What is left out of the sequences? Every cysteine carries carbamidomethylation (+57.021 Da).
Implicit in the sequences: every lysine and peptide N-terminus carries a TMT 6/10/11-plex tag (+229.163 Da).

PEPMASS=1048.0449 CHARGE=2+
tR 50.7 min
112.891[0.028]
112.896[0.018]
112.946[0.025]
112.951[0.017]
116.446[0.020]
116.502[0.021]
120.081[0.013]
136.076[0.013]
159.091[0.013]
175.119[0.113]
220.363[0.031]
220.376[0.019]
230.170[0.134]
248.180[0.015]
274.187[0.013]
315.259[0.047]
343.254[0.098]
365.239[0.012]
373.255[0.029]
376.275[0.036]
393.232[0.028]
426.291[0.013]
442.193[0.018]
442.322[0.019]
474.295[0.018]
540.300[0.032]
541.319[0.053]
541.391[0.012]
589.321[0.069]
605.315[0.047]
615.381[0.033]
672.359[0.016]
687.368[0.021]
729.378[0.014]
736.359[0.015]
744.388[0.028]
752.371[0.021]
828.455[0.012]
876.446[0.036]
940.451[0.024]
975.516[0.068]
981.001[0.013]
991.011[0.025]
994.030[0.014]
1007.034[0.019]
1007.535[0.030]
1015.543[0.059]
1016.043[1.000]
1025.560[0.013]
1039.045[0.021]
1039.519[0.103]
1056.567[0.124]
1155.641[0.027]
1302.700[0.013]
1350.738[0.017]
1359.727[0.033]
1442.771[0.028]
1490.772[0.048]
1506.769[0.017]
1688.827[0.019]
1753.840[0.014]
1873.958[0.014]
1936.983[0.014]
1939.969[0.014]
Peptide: LMDM[+15.9949]GFVPNTEIEVVR
Confidence in the match: highly likely, 90%
Not ruled out: LM[+15.9949]DMGFVPNTEIEVVR (less likely, 10%)
Localization is not certain.
PTMs: oxidation on M4
Formula: C89[13C]4H152N21[15N]O28S2
Theoretical neutral mass: 2094.0692 Da
Precursor error: +2.9 ppm
Matched intensity: 72%
Bond coverage: 11 of 15
Neutral mass: 2094.075 Da
Order taken from the database: P8-E11, I12-E13
Ion assignments for the leading candidate: 1016.043 (precursor-CH4SO++), 230.170 (intact tag), 1056.567 (y9), 175.119 (y1), 1039.519 (b7), 343.254 (b1), 589.321 (b3), 975.516 (b7-CH4SO), 315.259 (a1), 876.446 (b6-CH4SO), 615.381 (y5), 1359.727 (y12), 373.255 (y3), 1442.771 (y13-CH4SO), 1155.641 (y10), 940.451 (b6), 1039.045 (precursor-H2O++), 1688.827 (y15-CH4SO), 442.193 (internal-PNTE), 474.295 (b2), 1506.769 (y13), 672.359 (b4-CH4SO), 736.359 (b4), 729.378 (b5-CH4SO), 120.081 (F immonium), 1302.700 (y11), 274.187 (y2)
Another precursor seems to contribute: YFFGPPASGLPVETQVR, 2+, precursor 1047.57. Ions: 540.300 (b2), 687.368 (b3), 744.388 (b4), 828.455 (y7), 1350.738 (y13)

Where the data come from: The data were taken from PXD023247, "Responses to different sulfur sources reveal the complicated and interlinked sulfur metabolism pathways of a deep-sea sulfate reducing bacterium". Organism of origin: Oceanidesulfovibrio marinus. The sample: run type: fraction series; strain: CS1; material: cells. Digest: trypsin. Spectra from Q Exactive Plus, fragmentation method HCD.